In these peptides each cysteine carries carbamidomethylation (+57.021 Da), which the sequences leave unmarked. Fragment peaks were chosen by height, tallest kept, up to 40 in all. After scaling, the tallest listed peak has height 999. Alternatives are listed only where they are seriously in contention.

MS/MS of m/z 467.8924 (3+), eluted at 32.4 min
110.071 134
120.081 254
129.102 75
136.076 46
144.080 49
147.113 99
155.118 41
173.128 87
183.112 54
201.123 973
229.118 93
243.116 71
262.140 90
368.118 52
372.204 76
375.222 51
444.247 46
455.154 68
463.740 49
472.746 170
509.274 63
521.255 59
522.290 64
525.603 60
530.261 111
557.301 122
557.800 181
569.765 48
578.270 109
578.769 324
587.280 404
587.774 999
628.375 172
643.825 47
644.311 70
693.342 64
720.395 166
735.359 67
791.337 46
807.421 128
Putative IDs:
#1 DINDHSPTFLDK [0.99]
Modifications: none; Theoretical neutral mass: 1400.6572 Da; Error: -1.3 ppm; Cleavages seen: 10 of 11
Assigned peaks:
110.071 134 imm H
120.081 254 imm F
129.102 75 y1-H2O
136.076 46 unassigned
144.080 49 unassigned
147.113 99 y1
155.118 41 unassigned
173.128 87 unassigned
183.112 54 unassigned
201.123 973 a2
229.118 93 b2
243.116 71 unassigned
262.140 90 y2
368.118 52 unassigned
372.204 76 unassigned
375.222 51 y3
444.247 46 unassigned
455.154 68 unassigned
463.740 49 y8-H2O 2+
472.746 170 y8 2+
509.274 63 unassigned
521.255 59 y9-H2O 2+
522.290 64 y4
525.603 60 unassigned
530.261 111 y9 2+
557.301 122 unassigned
557.800 181 unassigned
569.765 48 unassigned
578.270 109 y10-H2O 2+
578.769 324 y10-NH3 2+
587.280 404 y10 2+
587.774 999 unassigned
628.375 172 unassigned
643.825 47 y11 2+
644.311 70 unassigned
693.342 64 unassigned
720.395 166 y6
735.359 67 unassigned
791.337 46 unassigned
807.421 128 y7

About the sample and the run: Conditions of this sample: run type: standard. How were the ions fragmented? By HCD. Material: synthetic peptides.